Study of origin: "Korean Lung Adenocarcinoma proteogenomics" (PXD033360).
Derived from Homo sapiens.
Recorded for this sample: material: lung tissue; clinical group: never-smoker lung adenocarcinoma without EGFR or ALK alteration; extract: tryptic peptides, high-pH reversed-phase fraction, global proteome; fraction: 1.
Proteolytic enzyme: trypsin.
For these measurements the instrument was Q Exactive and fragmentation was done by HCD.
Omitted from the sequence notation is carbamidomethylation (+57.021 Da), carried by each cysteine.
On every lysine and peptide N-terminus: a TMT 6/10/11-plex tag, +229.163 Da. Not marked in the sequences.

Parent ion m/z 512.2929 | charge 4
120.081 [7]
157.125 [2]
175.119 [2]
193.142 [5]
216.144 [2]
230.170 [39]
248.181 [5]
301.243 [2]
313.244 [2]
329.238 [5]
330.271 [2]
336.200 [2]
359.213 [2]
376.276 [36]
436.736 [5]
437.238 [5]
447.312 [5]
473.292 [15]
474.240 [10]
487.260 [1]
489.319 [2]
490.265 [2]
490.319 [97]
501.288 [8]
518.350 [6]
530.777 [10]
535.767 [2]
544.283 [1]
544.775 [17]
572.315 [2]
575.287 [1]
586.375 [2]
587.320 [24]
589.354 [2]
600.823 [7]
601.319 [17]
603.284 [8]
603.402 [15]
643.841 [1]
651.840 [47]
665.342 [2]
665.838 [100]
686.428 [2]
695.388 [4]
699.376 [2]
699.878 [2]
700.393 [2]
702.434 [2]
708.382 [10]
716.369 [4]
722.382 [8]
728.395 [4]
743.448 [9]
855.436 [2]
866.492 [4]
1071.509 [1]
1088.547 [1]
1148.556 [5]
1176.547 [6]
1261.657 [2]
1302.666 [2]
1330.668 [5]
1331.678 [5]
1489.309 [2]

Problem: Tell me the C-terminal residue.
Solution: K, lysine.

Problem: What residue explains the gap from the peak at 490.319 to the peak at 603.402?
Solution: The gap is 113.083, which matches leucine or isoleucine (L/I), residue mass 113.084.

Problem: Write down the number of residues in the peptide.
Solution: A total of 13 residues.

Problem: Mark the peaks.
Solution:
| m/z | ion |
|---|---|
| 665.838 | b9++ |
| 490.319 | y2+ |
| 230.170 | intact tag |
| 376.276 | y1+ |
| 544.775 | b7++ |
| 601.319 | b8++ |
| 473.292 | y2-NH3+ |
| 603.402 | y3+ |
| 474.240 | b2+ |
| 603.284 | b3+ |
| 722.382 | b10++ |
| 437.238 | b5++ isotope |
| 1331.678 | b9+ isotope |
| 436.736 | b5++ |
| 1330.668 | b9+ |
| 716.369 | b4+ |
| 535.767 | b7-H2O++ |
| 855.436 | b5-NH3+ |
| 586.375 | y3-NH3+ |
| 359.213 | b1+ |
| 575.287 | a3+ |
| 1088.547 | b7+ |
| 1071.509 | b7-NH3+ |

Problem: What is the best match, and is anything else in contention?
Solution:
  EDELRESIEIINK, very high

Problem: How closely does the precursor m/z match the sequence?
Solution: theoretical_mz=512.2925; error=+0.7 ppm.